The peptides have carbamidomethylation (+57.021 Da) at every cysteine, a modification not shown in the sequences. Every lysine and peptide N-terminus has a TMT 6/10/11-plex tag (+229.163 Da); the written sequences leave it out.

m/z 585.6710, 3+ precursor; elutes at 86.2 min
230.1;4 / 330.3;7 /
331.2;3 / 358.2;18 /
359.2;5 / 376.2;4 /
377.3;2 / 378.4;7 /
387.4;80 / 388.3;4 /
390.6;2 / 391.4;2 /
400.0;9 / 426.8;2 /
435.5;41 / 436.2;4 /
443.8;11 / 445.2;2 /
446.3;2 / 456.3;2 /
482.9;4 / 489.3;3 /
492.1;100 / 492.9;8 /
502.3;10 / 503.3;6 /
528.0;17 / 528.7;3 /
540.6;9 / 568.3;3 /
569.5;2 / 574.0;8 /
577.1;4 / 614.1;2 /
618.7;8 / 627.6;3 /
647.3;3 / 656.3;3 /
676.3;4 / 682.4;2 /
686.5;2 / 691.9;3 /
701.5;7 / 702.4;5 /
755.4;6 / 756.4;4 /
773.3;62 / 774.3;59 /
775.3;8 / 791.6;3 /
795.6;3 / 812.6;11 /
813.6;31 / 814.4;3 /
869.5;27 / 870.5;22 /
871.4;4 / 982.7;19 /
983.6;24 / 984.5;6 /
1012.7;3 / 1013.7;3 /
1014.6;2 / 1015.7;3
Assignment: LLASSPALPSSGAQAR - 99%
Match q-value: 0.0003
Protein: G2 and S phase-expressed protein 1 (GTSE1, Q9NYZ3)
Residues: 183-198
Stretches of unproven order: L1-L2, A3-S5, A13-R16
Peak identities: y4 at 445.2, y5 at 502.3, y7 at 676.3, y8 at 773.3, y8++ at 387.4, y9++ at 443.8, y11++ at 528.0, b2 at 456.3, b5 at 701.5, b6++ at 400.0, b7 at 869.5, b8 at 982.7, b8++ at 492.1, b9++ at 540.6, b11-H2O++ at 618.7, b7++ or y9-NH3++ at 435.5

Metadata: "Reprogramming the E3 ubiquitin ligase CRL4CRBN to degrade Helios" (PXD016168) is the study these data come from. The sample was sourced from Homo sapiens. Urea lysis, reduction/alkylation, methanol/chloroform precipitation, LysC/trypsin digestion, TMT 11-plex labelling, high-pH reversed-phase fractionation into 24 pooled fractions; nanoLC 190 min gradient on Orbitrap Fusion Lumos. The sample: run type: fraction series; strain: Jurkat; material: cells; health: T-cell acute lymphoblastic leukemia cell line; time: 4 hours; tmt channels: vehicle (DMSO) x3, ALV1 1 µM, ALV2 1 µM; fraction: 5. The proteins had been digested by trypsin. Fragmentation by CID; spectra measured on Orbitrap Fusion Lumos. Fragment m/z values are accurate only to about 0.5.